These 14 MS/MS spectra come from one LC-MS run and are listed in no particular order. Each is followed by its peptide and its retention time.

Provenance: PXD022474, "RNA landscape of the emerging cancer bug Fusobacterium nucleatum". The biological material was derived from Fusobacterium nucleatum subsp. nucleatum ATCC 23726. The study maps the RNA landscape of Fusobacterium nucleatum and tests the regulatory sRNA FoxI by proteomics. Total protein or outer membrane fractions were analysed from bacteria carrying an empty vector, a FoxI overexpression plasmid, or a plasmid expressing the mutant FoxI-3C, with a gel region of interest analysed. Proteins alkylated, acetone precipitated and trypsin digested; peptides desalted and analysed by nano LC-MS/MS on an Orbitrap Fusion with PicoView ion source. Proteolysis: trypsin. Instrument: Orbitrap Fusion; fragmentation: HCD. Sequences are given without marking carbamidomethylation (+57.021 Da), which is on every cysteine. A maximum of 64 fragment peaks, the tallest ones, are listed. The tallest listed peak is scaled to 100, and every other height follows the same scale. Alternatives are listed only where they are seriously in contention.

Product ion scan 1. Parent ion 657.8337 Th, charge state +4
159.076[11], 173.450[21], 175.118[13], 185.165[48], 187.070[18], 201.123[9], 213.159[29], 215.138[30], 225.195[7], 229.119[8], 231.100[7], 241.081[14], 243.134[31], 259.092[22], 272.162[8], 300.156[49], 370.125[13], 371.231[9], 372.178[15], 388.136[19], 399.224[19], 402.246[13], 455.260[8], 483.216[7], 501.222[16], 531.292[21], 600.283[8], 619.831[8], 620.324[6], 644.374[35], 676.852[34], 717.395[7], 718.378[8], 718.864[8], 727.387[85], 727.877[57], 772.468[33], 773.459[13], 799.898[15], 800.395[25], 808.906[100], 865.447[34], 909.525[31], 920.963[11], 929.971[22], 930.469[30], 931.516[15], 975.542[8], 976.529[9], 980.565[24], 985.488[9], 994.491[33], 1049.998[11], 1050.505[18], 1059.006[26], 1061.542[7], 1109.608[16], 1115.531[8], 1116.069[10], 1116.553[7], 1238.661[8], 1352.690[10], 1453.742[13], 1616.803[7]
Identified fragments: {"y1": 175.118, "y3": 402.246, "y4": 531.292, "y5": 644.374, "y6": 772.468, "y7": 909.525, "y8": 980.565, "y9": 1109.608, "y10": 1238.661, "y10++": 619.831, "y11": 1352.690, "y11++": 676.852, "y12": 1453.742, "y13": 1616.803, "y13++": 808.906, "y14++": 865.447, "y15++": 929.971, "y15+++": 620.324, "y16++": 994.491, "y17++": 1059.006, "b2": 187.070, "b3": 300.156, "b4": 399.224, "y12-H2O++": 718.378, "y12-NH3++": 718.864, "y13-H2O++": 799.898, "y13-NH3++": 800.395, "y15-H2O++": 920.963, "y16-H2O++": 985.488, "y17-H2O++": 1049.998, "y17-NH3++": 1050.505, "a2": 159.076, "a3": 272.162, "a4": 371.231, "internal IV-CO": 185.165, "internal DI-CO": 201.123, "internal IV": 213.159, "internal IE-CO": 215.138, "internal DI": 229.119, "internal EE-CO": 231.100, "internal EE-H2O": 241.081, "internal IE": 243.134, "internal EE": 259.092, "internal EEE-H2O": 370.125, "internal IEE": 372.178, "internal EEE": 388.136, "internal IEEE": 501.222, "y15++ isotope": 930.469}
Putative peptide: ADIVIEEEIYTNEEAHKIENLR
Conf.: 0.99
Retention time: 30.8 min

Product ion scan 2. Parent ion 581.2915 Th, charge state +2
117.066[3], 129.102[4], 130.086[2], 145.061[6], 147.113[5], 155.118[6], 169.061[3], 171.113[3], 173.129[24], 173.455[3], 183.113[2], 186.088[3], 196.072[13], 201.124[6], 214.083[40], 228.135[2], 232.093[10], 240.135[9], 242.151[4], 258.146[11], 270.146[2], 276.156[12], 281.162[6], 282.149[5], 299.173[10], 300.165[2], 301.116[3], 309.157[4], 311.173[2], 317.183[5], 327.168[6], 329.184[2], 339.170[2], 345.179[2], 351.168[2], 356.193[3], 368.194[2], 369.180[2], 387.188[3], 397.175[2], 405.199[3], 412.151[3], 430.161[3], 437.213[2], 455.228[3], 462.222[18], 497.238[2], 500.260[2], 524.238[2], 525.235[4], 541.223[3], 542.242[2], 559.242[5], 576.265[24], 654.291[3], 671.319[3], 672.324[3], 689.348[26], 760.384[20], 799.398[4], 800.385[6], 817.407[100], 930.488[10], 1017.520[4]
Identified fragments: {"y1": 147.113, "y2": 276.156, "y3": 405.199, "y4": 462.222, "y5": 576.265, "y6": 689.348, "y7": 760.384, "y8": 817.407, "y9": 930.488, "y10": 1017.520, "b2": 145.061, "b3": 232.093, "b4": 345.179, "y1-H2O": 129.102, "y1-NH3": 130.086, "y2-H2O": 258.146, "y3-H2O": 387.188, "y5-NH3": 559.242, "y6-NH3": 672.324, "y8-H2O": 799.398, "y8-NH3": 800.385, "y10-H2O++": 500.260, "b3-H2O": 214.083, "b4-H2O": 327.168, "b6-H2O": 455.228, "a2": 117.066, "a4": 317.183, "internal LG": 171.113, "internal SL-CO": 173.129, "internal SL-H2O": 183.113, "internal SL": 201.124, "internal LN": 228.135, "internal LGA": 242.151, "internal ALN": 299.173, "internal NGE": 301.116, "internal SLGA": 329.184, "internal GALN": 356.193, "internal NGEE": 430.161}
Putative peptide: GSSLGALNGEEK
Conf.: 0.99
Retention time: 22.0 min

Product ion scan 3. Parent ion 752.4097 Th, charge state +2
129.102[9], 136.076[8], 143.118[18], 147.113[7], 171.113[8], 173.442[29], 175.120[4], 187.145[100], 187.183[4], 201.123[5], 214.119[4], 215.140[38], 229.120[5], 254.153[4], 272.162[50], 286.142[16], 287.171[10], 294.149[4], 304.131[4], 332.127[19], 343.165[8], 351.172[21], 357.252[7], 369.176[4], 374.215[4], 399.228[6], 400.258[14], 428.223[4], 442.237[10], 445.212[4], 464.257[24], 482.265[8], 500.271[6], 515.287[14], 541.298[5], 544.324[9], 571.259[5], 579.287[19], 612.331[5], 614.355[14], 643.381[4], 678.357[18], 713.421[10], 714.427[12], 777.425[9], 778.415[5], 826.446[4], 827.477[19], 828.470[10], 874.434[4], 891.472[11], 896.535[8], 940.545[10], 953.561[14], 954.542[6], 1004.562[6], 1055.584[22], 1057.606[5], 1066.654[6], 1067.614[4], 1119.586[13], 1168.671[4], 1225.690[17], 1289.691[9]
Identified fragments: {"y1": 147.113, "y2": 294.149, "y3": 351.172, "y4": 464.257, "y5": 579.287, "y6": 678.357, "y7": 777.425, "y8": 891.472, "y9": 1004.562, "y10": 1119.586, "y12": 1289.691, "b2": 215.140, "b3": 272.162, "b5": 500.271, "y1-H2O": 129.102, "y4-CH4SO": 400.258, "y5-CH4SO": 515.287, "y6-CH4SO": 614.355, "y7-CH4SO": 713.421, "y8-NH3": 874.434, "y10-CH4SO": 1055.584, "y11-CH4SO": 1168.671, "y12-CH4SO": 1225.690, "b3-H2O": 254.153, "b5-H2O": 482.265, "a2": 187.145, "internal LG-CO": 143.118, "internal LG": 171.113, "internal ID-CO": 201.123, "internal NV": 214.119, "internal ID": 229.120, "internal GID": 286.142, "internal DLN": 343.165, "internal LGID": 399.228}
Putative peptide: TLGIDLNVVDIGM[Oxidation]K
Conf.: 0.99
Retention time: 33.5 min

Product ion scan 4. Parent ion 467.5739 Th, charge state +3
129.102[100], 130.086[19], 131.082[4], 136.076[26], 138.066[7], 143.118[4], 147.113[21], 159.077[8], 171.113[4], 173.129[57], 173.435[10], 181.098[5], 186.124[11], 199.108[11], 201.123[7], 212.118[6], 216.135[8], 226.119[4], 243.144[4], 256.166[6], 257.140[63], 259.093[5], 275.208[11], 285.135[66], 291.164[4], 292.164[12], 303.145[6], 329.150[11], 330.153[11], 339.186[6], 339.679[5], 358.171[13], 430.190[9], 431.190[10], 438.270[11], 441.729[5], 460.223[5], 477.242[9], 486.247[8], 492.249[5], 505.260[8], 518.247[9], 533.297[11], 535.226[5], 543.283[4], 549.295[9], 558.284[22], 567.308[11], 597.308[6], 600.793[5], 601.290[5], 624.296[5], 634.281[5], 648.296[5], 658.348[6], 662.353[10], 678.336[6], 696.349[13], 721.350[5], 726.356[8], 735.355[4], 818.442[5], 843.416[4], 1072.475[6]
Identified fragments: {"y1": 147.113, "y2": 275.208, "y3": 438.270, "y4": 567.308, "y5": 696.349, "y6": 843.416, "y8": 1072.475, "y9++": 600.793, "b2": 201.123, "b5": 558.284, "y1-H2O": 129.102, "y1-NH3": 130.086, "y4-H2O": 549.295, "y5-H2O": 678.336, "y5-H2O++": 339.679, "a2": 173.129, "internal KND": 358.171, "immonium Y": 136.076, "y9++ isotope": 601.290}
Putative peptide: SIKNDFEEYKK
Conf.: 0.99
Retention time: 20.4 min

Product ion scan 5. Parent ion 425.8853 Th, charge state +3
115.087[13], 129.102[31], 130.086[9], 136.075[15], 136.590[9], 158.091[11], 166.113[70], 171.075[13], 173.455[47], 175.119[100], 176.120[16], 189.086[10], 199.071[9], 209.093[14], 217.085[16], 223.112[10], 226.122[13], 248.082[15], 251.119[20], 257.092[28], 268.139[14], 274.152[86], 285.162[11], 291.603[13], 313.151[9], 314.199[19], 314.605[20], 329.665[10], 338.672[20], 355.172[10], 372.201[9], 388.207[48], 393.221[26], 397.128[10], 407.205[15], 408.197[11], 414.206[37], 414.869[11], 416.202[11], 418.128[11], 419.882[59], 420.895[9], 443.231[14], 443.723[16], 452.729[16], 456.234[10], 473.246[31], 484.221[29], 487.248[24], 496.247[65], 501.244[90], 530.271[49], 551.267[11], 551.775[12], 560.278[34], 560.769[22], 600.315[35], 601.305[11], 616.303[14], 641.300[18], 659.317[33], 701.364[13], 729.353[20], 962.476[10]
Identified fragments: {"y1": 175.119, "y2++": 166.113, "y4++": 274.152, "y5++": 338.672, "y6++": 388.207, "y7++": 452.729, "y8++": 496.247, "b2": 285.162, "b3": 372.201, "b4": 501.244, "b5": 600.315, "b6": 729.353, "b9++": 551.267, "y1-NH3": 158.091, "y2-NH3": 314.199, "y3-NH3": 443.231, "y4-NH3": 530.271, "y5-NH3": 659.317, "y5-H2O++": 329.665, "y7-H2O++": 443.723, "b2-NH3": 268.139, "b3-NH3": 355.172, "b4-NH3": 484.221, "a4": 473.246, "precursor-H2O+++": 419.882}
Putative peptide: QRSEVESERR
Conf.: 0.99
Retention time: 13.1 min

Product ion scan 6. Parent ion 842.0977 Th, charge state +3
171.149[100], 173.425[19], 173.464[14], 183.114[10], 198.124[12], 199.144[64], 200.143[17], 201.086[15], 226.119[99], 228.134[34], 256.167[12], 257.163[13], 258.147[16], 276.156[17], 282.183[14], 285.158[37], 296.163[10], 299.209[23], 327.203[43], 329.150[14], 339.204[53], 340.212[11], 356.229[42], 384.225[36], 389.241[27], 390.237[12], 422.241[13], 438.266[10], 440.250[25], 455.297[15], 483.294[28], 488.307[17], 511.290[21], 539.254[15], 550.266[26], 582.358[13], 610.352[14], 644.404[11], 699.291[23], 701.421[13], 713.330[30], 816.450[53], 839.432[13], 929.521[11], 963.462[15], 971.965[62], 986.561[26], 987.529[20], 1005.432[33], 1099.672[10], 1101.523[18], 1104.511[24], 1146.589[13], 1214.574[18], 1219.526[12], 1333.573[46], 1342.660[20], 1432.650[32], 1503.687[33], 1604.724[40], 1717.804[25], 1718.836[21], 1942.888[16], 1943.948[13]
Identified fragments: {"y3": 390.237, "y4": 550.266, "y5": 713.330, "y7": 1005.432, "y8": 1104.511, "y9": 1219.526, "y10": 1333.573, "y11": 1432.650, "y12": 1503.687, "y13": 1604.724, "y14": 1717.804, "y16": 1942.888, "y16++": 971.965, "b2": 199.144, "b4": 327.203, "b6": 483.294, "b7": 582.358, "y16-NH3++": 963.462, "a2": 171.149, "a4": 299.209, "a6": 455.297, "internal PQ-CO": 198.124, "internal PQ": 226.119, "internal VAG": 228.134, "internal VGV": 256.167, "internal AVN": 285.158, "internal PQL": 339.204, "internal PQLT": 440.250, "internal PQLTA": 511.290, "internal PQLTAV": 610.352}
Putative peptide: VVAGVGVPQLTAVNDVYEYCKDK
Conf.: 0.99
Retention time: 30.8 min

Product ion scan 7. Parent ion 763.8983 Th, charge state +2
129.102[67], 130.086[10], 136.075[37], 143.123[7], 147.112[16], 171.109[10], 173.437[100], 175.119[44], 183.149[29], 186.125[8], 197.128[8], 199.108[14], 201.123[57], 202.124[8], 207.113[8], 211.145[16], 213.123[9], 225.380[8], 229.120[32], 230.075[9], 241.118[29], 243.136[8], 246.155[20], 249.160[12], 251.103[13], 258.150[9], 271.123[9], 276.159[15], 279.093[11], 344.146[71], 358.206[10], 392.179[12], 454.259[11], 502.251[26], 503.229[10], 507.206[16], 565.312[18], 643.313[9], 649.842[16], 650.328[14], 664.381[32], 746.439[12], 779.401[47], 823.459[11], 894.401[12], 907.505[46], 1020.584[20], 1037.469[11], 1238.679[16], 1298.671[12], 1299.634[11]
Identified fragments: {"y1": 175.119, "y4": 565.312, "y5": 664.381, "y6": 779.401, "y7": 907.505, "y7++": 454.259, "y8": 1020.584, "y10": 1298.671, "y10++": 649.842, "b2": 229.120, "b3": 344.146, "b4": 507.206, "a2": 201.123, "immonium Y": 136.075}
Putative peptide: DIDYLKDVFKDR
Conf.: 0.99
Retention time: 30.3 min

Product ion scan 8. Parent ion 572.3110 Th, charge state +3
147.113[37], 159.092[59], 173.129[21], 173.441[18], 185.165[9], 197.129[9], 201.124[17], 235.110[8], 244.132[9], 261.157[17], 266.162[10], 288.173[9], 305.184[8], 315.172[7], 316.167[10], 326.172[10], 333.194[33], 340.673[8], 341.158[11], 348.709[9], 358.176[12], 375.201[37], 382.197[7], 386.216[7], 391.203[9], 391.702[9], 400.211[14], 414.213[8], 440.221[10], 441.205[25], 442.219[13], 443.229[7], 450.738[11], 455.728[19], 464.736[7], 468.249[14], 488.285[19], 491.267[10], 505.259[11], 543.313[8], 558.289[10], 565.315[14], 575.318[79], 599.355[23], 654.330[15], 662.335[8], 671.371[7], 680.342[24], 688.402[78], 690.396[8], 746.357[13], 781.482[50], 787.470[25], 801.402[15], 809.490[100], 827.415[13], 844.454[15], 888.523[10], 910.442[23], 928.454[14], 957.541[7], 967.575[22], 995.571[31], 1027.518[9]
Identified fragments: {"y1": 147.113, "y2": 261.157, "y3": 375.201, "y4": 488.285, "y5": 575.318, "y6": 688.402, "y7": 787.470, "y8": 888.523, "b2": 266.162, "b5": 565.315, "b6": 680.342, "b6++": 340.673, "b7": 827.415, "b7++": 414.213, "b8": 928.454, "b8++": 464.736, "b9": 1027.518, "y2-NH3": 244.132, "y3-NH3": 358.176, "y5-NH3": 558.289, "y6-NH3": 671.371, "b6-H2O": 662.335, "b8-H2O": 910.442, "b8-H2O++": 455.728, "b9-H2O++": 505.259, "internal TV-CO": 173.129, "internal TV": 201.124}
Putative peptide: HKDLADFTVISINNK
Conf.: 0.99
Retention time: 27.5 min

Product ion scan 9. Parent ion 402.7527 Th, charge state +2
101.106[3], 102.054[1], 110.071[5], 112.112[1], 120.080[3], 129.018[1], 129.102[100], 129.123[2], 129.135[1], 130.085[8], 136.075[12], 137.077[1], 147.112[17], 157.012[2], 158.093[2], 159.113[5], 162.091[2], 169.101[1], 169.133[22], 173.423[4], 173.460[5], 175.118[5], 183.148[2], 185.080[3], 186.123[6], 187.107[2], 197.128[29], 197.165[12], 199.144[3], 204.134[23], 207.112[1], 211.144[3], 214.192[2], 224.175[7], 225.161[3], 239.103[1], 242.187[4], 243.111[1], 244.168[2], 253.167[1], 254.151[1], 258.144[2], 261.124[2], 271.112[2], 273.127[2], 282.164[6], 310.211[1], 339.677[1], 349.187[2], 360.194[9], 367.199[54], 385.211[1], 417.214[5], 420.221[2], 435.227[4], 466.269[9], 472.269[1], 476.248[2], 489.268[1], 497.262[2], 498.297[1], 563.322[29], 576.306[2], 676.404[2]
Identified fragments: {"y1": 147.112, "y2": 204.134, "y3": 367.199, "y4": 466.269, "y5": 563.322, "y5++": 282.164, "y6": 676.404, "b2": 242.187, "y1-H2O": 129.102, "y1-NH3": 130.085, "y2-H2O": 186.123, "y2-NH3": 187.107, "y3-H2O": 349.187, "b2-H2O": 224.175, "b2-NH3": 225.161, "b4-NH3++": 211.144, "a1": 101.106, "a2": 214.192, "internal PV-CO": 169.133, "internal PV": 197.128, "internal LPV": 310.211, "internal PVY": 360.194, "internal PVYG": 417.214, "immonium Y": 136.075, "immonium Y isotope": 137.077}
Putative peptide: KLPVYGK
Conf.: 0.99
Retention time: 19.8 min

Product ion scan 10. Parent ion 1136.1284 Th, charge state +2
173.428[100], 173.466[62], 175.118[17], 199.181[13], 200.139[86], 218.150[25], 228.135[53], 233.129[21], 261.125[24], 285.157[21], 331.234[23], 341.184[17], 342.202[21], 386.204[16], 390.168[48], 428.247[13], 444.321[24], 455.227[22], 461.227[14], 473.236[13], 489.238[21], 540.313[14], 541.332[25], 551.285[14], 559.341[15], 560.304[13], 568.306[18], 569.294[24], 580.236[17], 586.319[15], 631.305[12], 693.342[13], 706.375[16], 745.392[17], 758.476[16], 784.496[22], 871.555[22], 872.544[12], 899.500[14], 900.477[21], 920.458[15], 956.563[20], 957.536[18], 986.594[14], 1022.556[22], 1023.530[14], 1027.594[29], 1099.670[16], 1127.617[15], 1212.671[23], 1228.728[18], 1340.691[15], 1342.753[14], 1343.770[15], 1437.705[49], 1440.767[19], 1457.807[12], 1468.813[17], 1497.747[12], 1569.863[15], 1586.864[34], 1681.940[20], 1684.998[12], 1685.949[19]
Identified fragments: {"y2": 218.150, "y3": 331.234, "y4": 444.321, "y5": 559.341, "y7": 758.476, "y8": 871.555, "y9": 986.594, "y10": 1099.670, "y13": 1457.807, "y14": 1586.864, "y15": 1685.949, "y19++": 1022.556, "b2": 228.135, "b3": 285.157, "b4": 386.204, "b5": 473.236, "b6": 586.319, "y5-H2O": 541.332, "y14-NH3": 1569.863, "b5-H2O": 455.227, "b6-H2O": 568.306, "b6-NH3": 569.294, "a2": 200.139, "precursor-NH3++": 1127.617, "internal LVE": 342.202}
Putative peptide: NIGTSLVEDDKLDLAKDLLAK
Conf.: 0.99
Retention time: 32.1 min

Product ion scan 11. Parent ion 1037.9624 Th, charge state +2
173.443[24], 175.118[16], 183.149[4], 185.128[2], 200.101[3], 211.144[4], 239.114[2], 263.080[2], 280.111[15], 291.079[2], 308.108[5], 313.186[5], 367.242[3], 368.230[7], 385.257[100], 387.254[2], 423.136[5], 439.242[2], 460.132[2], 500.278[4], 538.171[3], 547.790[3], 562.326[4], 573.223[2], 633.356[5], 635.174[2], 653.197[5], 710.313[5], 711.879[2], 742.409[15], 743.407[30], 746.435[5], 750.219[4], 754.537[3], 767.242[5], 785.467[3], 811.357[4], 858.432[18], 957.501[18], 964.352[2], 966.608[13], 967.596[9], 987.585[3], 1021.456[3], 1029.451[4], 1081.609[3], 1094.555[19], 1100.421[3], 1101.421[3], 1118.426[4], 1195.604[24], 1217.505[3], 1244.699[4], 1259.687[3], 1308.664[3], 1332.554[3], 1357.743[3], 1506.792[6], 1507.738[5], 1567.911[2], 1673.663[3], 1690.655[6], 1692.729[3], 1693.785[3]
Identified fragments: {"y1": 175.118, "y3": 385.257, "y4": 500.278, "y7": 743.407, "y8": 858.432, "y9": 957.501, "y10": 1094.555, "y10++": 547.790, "y11": 1195.604, "y13++": 711.879, "b2": 308.108, "b3": 423.136, "b4": 538.171, "b5": 653.197, "b6": 767.242, "b9": 1118.426, "b10": 1217.505, "b15": 1690.655, "y3-NH3": 368.230, "b5-H2O": 635.174, "b8-NH3": 964.352, "b9-H2O": 1100.421, "b15-NH3": 1673.663, "a2": 280.111, "precursor-NH3++": 1029.451, "internal PL-CO": 183.149, "internal PL": 211.144, "internal TH": 239.114, "internal DDDN": 460.132, "b9-H2O isotope": 1101.421}
Putative peptide: CFDDDNITHVDGSVDPLR
Conf.: 0.99
Retention time: 27.9 min

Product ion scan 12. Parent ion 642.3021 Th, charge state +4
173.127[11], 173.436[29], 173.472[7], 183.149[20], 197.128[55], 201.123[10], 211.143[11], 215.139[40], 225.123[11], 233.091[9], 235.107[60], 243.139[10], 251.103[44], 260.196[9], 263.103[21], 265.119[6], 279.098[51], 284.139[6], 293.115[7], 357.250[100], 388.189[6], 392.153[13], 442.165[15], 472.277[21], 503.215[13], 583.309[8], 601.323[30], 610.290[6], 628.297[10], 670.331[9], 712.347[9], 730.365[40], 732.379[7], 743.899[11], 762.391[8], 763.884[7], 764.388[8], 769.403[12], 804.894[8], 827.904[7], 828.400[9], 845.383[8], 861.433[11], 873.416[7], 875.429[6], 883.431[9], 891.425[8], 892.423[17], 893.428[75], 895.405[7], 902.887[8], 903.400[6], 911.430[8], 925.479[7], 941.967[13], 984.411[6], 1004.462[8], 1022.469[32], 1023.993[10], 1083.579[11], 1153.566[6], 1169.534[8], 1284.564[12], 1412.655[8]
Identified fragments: {"y2": 260.196, "y3": 357.250, "y4": 472.277, "y5": 601.323, "y6": 730.365, "y7": 893.428, "y8": 1022.469, "y9": 1169.534, "y10": 1284.564, "y11": 1412.655, "y13++": 827.904, "y14++": 892.423, "y15++": 941.967, "y15+++": 628.297, "y5-H2O": 583.309, "y6-H2O": 712.347, "y7-H2O": 875.429, "y8-H2O": 1004.462, "y14-H2O++": 883.431, "b2-H2O": 225.123, "b3-H2O": 388.189, "b4-H2O": 503.215, "a2": 215.139, "internal PI-CO": 183.149, "internal PI": 211.143, "internal DF-CO": 235.107, "internal YD-CO": 251.103, "internal DF": 263.103, "internal EY-CO": 265.119, "internal YD": 279.098, "internal EY": 293.115, "internal YDY": 442.165, "y13++ isotope": 828.400}
Putative peptide: ELYDYVENKKDFEYEEDPIK
Conf.: 0.99
Retention time: 27.4 min

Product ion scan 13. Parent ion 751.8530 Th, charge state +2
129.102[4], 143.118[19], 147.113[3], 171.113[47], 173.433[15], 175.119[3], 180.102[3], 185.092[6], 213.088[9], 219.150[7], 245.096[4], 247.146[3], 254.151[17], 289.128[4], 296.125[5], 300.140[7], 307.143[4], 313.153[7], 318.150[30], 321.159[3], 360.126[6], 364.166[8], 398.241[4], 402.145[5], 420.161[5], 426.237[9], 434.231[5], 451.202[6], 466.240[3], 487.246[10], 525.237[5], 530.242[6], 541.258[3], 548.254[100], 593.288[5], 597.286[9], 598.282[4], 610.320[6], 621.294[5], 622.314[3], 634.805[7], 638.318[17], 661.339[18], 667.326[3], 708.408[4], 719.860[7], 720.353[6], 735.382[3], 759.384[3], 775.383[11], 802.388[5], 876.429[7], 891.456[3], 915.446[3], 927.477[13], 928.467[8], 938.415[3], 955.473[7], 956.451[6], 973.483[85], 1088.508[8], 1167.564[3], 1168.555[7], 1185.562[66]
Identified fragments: {"y1": 147.113, "y2": 307.143, "y3": 364.166, "y4": 451.202, "y5": 548.254, "y6": 661.339, "y7": 775.383, "y8": 876.429, "y9": 973.483, "y9++": 487.246, "y10": 1088.508, "y11": 1185.562, "y11++": 593.288, "b2": 171.113, "b3": 318.150, "b9": 955.473, "y1-H2O": 129.102, "y5-H2O": 530.242, "y9-NH3": 956.451, "y11-H2O": 1167.564, "y11-NH3": 1168.555, "b3-CH4SO": 254.151, "b3-H2O": 300.140, "a2": 143.118, "precursor-CH4SO++": 719.860, "internal PS": 185.092, "internal PD": 213.088, "internal M[Oxidation]P": 245.096, "internal PTN": 313.153, "internal M[Oxidation]PD": 360.126, "internal PSGC": 402.145, "internal PTNL": 426.237, "internal PDPTN": 525.237, "internal PTNLPS": 610.320, "internal PDPTNL": 638.318}
Putative peptide: GLM[Oxidation]PDPTNLPSGCK
Conf.: 0.99
Retention time: 23.8 min

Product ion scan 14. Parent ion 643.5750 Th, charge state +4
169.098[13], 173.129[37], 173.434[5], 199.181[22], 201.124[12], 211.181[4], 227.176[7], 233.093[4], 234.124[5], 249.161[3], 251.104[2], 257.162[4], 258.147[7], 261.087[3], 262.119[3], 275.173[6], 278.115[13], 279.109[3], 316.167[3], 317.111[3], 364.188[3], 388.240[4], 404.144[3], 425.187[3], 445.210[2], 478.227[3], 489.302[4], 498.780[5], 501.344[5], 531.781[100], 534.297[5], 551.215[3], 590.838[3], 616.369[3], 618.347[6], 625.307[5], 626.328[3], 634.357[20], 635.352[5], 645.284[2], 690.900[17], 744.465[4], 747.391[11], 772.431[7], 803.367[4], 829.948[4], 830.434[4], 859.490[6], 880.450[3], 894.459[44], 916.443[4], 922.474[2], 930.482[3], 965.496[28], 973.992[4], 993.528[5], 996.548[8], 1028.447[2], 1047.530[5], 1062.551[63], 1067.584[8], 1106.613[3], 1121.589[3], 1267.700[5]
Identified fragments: {"y2": 275.173, "y4": 501.344, "y5": 616.369, "y6": 744.465, "y7": 859.490, "y8": 996.548, "y8++": 498.780, "y9": 1067.584, "y9++": 534.297, "y10++": 590.838, "y11": 1267.700, "y11++": 634.357, "y12++": 690.900, "y13++": 772.431, "y14++": 829.948, "y16++": 930.482, "y17++": 973.992, "y18++": 1047.530, "b2": 201.124, "b3": 364.188, "b4": 478.227, "b5": 625.307, "b9": 1028.447, "y2-H2O": 257.162, "y2-NH3": 258.147, "y17-NH3++": 965.496, "a2": 173.129, "internal SND": 317.111, "internal SSND": 404.144}
Putative peptide: SLYNFSSNDYLSLAHDKDLLQK
Conf.: 0.99
Retention time: 30.9 min